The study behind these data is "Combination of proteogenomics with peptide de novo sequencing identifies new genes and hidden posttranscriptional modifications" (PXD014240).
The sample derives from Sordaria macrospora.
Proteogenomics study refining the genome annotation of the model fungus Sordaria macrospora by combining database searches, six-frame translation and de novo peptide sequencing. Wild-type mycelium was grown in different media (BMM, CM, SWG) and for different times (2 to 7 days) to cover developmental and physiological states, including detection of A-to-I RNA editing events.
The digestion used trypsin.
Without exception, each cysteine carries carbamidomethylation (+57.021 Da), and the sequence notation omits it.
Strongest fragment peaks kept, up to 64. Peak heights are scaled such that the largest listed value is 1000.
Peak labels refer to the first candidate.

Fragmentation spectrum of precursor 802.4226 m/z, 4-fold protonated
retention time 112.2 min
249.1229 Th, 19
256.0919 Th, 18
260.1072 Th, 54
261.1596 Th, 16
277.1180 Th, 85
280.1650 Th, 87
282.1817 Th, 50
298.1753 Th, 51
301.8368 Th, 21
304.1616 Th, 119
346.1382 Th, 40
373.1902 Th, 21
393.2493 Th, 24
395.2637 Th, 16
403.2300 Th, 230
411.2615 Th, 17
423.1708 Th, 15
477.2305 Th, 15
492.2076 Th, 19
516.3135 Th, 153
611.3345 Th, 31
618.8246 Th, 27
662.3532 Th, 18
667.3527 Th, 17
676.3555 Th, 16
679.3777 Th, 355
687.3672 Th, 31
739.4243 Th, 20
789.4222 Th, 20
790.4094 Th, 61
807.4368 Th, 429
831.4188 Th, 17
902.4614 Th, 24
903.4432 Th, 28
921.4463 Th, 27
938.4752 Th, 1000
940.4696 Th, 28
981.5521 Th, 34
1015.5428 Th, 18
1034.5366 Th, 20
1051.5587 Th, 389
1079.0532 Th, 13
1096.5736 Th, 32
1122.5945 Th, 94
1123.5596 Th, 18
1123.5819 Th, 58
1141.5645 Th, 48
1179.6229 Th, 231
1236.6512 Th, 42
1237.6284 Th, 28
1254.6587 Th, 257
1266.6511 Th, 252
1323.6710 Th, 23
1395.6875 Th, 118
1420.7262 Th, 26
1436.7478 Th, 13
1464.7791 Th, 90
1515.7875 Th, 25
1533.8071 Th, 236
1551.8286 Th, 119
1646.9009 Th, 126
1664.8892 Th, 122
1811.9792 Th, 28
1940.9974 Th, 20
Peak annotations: [(304.1616, "y2"), (403.2300, "y3"), (516.3135, "y4"), (679.3777, "y5"), (807.4368, "y6"), (938.4752, "y7"), (1051.5587, "y8"), (1122.5945, "y9"), (1179.6229, "y10"), (1266.6511, "y11"), (1395.6875, "y12"), (282.1817, "b3"), (395.2637, "b4"), (611.3345, "b6"), (739.4243, "b7"), (981.5521, "b9"), (1096.5736, "b10"), (1254.6587, "b12"), (676.3555, "b13++"), (1464.7791, "b14"), (1551.8286, "b15"), (1664.8892, "b16"), (1811.9792, "b17"), (1940.9974, "b18"), (662.3532, "y5-NH3"), (789.4222, "y6-H2O"), (790.4094, "y6-NH3"), (921.4463, "y7-NH3"), (1034.5366, "y8-NH3"), (1236.6512, "b12-H2O"), (1237.6284, "b12-NH3"), (618.8246, "b12-H2O++"), (667.3527, "b13-H2O++"), (1533.8071, "b15-H2O"), (1646.9009, "b16-H2O"), (249.1229, "FE-CO internal"), (260.1072, "MQ internal"), (261.1596, "LF internal"), (277.1180, "FE internal"), (280.1650, "PIS-H2O internal"), (298.1753, "PIS internal"), (373.1902, "IMQ internal"), (411.2615, "PISL internal"), (423.1708, "MQY internal"), (477.2305, "SLFE internal"), (687.3672, "PISLFE internal")]
Best hit: IPALTDKLEDGTPISLFESGAIMQYLVER
Confidence in the match: very high
Also possible: nothing close
Theoretical neutral mass: 3205.6581 Da; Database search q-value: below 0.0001; Protein's organism: Sordaria macrospora; Neutral mass: 3205.661 Da